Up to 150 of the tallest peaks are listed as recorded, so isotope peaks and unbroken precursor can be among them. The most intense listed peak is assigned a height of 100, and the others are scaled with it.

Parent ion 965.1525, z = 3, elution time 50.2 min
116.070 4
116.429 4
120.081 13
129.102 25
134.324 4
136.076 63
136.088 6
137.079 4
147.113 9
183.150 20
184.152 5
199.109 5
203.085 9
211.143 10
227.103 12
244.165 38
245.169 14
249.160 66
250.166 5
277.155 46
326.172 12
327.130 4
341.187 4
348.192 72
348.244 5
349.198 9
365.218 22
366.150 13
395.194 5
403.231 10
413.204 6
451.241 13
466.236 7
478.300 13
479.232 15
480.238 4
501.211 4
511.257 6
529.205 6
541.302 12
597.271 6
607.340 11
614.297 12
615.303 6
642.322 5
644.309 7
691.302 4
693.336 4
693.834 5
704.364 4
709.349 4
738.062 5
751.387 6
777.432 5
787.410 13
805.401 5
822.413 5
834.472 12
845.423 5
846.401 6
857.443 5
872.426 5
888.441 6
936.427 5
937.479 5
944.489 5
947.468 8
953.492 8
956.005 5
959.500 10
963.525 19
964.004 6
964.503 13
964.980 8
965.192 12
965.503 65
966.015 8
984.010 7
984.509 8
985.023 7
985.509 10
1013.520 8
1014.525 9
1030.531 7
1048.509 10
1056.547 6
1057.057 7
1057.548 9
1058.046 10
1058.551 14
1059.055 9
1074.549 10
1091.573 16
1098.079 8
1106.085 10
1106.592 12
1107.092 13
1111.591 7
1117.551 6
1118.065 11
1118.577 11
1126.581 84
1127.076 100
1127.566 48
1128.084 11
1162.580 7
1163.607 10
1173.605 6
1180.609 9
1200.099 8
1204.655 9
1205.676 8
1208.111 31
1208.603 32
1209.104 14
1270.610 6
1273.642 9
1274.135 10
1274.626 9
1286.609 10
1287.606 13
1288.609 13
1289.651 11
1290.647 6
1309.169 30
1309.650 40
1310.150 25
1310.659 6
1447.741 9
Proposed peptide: YIAMYPEVSKTYNELQENLEIFAK
Reliability: 99%
PTMs: none
Chemical formula: C133H201N29O41S
Monoisotopic mass: 2892.4255 Da
Cleavages seen: 15 of 23
From protein: RNA polymerase sigma-70 factor (Celly_0585, F0RAM7)
Organism: Cellulophaga lytica
Observed mass: 2892.436 Da
Order taken from the database: Y1-I2, P6-E7, V8-T11, N13-E14, N18-L19, F22-A23
Labelled peaks:
y19^2 M+1	1127.076
y19^2	1126.581
b3	348.192
a2	249.160
imm Y	136.076
b2	277.155
y20^2 M+1	1208.603
y20^2	1208.111
y1-18	129.102
y3	365.218
y8	963.525
y9	1091.573
b4	479.232
y20^2 M+2	1209.104
a4	451.241
AMY internal	366.150
y4	478.300
imm F	120.081
y7	834.472
PEV internal	326.172
PE internal	227.103
PEVSK internal	541.302
y5	607.340
y19-17^2	1118.065
y21^2 M+1	1274.135
y9-17	1074.549
y21^2	1273.642
AM internal	203.085
y10	1204.655
b3 M+1	349.198
y21^2 M+2	1274.626
y1	147.113
y12	1447.741
y17^2	1013.520
PEVS internal	413.204
b11^2	642.322
PE-28 internal	199.109
a2 M+1	250.166
b4 M+1	480.238
imm Y M+1	137.079

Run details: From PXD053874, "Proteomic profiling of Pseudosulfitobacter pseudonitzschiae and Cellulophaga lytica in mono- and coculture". Organisms in this study: Cellulophaga lytica and Pseudosulfitobacter pseudonitzschiae. Recorded for this sample: material: cells from agar colonies; medium: RMAR agar (1.2% agar). Protein cleavage by trypsin. The instrument was Orbitrap Exploris 480, and the fragmentation method was HCD.